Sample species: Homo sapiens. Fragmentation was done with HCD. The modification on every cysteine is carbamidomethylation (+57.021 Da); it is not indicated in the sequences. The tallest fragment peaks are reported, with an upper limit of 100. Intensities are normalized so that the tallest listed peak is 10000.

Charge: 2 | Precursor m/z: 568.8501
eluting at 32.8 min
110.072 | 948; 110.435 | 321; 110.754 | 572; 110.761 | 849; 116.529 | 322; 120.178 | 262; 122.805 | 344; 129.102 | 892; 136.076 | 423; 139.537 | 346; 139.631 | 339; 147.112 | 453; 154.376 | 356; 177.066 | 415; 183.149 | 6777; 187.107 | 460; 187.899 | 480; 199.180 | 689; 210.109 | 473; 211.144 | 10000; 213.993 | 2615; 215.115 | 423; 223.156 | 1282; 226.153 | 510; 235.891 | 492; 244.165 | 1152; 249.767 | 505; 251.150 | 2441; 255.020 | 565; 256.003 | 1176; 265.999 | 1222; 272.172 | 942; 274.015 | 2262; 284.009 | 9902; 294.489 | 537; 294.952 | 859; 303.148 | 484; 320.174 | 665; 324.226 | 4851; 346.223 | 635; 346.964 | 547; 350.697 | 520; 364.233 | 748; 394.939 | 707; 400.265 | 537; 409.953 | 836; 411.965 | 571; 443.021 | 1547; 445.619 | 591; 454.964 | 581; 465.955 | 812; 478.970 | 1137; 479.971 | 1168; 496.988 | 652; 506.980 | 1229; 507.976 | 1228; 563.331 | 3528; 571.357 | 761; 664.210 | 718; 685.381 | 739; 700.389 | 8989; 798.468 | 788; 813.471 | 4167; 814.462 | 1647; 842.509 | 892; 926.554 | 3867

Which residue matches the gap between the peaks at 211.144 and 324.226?
Spacing 113.082 -> leucine or isoleucine (L/I), residue mass 113.084.

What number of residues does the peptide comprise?
Residue count: 9.

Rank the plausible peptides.
PLLLHYRPK
Estimated probability: 99%

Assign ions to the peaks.
| m/z | ion |
|---|---|
| 110.072 | H immonium |
| 129.102 | y1-H2O |
| 136.076 | Y immonium |
| 147.112 | y1 |
| 183.149 | a2 |
| 211.144 | b2 |
| 223.156 | internal LH-CO |
| 226.153 | y2-H2O |
| 244.165 | y2 |
| 251.150 | internal LH |
| 324.226 | b3 |
| 350.697 | y5 2+ |
| 364.233 | internal LLH |
| 400.265 | y3 |
| 563.331 | y4 |
| 700.389 | y5 |
| 813.471 | y6 |
| 926.554 | y7 |

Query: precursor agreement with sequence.
The m/z calculates to 568.8506, so the error is -0.8 ppm.

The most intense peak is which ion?
Assignment for m/z 211.144: b2, i.e. the first 2 residues (PL), charge 1+.